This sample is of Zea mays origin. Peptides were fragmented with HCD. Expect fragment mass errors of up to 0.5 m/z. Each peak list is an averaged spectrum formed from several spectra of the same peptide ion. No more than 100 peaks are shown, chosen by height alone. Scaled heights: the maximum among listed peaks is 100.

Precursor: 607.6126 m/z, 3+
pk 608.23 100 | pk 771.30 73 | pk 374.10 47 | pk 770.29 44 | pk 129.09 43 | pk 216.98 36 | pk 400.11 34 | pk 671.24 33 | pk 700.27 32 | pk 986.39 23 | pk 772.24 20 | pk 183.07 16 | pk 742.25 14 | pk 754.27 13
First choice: HVYAVEASEM(+15.99)AENAQR
Estimated confidence: probable, 90%
Modifications: oxidation on M10
Chemical formula: C75H117N23O28S
Matched intensity: 37%
Fragment assignments:
  374.10 y(3)+
  400.11 b(3)+
  770.29 b(7)+
  986.39 b(9)+
  742.25 a(7)+
  671.24 y(6)-NH3+ or a(6)+